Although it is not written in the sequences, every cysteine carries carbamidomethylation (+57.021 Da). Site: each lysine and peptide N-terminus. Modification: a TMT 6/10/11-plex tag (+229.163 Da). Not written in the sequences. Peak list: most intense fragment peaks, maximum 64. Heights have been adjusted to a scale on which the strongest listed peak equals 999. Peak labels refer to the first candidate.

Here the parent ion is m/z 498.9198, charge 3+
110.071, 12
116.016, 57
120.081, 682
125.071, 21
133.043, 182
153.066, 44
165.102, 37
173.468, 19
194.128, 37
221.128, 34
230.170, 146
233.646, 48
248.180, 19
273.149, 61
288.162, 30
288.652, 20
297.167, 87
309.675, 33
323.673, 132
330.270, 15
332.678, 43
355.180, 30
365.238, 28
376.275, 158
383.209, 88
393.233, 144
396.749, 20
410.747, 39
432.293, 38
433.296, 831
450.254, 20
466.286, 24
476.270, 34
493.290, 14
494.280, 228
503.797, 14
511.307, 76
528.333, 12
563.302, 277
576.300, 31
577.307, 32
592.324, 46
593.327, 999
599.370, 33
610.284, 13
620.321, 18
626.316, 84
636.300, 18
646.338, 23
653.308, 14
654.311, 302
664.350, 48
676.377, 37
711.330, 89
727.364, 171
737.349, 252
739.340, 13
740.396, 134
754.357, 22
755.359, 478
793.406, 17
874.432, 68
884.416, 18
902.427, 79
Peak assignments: 376.275 y1 +K; 433.296 y2 +G; 593.327 y3 +C; 297.167 y3^2; 740.396 y4 +F; 393.233 b1 +Y; 494.280 b2 +T; 654.311 b3 +C; 755.359 b4 +T; 902.427 b5 +F; 576.300 y3-NH3; 288.652 y3-NH3^2; 476.270 b2-H2O; 636.300 b3-H2O; 737.349 b4-H2O; 884.416 b5-H2O; 365.238 a1; 466.286 a2; 626.316 a3; 727.364 a4; 874.432 a5; 120.081 immonium F; 133.043 immonium C(cam); 230.170 tag ion
Hits:
- YTCTFCGK: 99%
PTMs: only the fixed ones
Theoretical neutral mass: 1493.7413 Da
Source protein: 60S ribosomal protein L43-like protein (CTHT_0026110, G0S6B0)
Measured neutral mass: 1493.738 Da
Order taken from the database: none

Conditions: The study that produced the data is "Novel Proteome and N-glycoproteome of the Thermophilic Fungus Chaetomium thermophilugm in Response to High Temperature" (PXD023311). Source organism: Thermochaetoides thermophila. Sample conditions: strain: CGMCC 3.17990; material: mycelium; medium: CCM medium; time: 3 days growth; temperature: 30, 50 and 55 °C mixed in one TMT set; fraction: 18. Proteins were subjected to digestion with trypsin. These are HCD spectra acquired on Q Exactive Plus.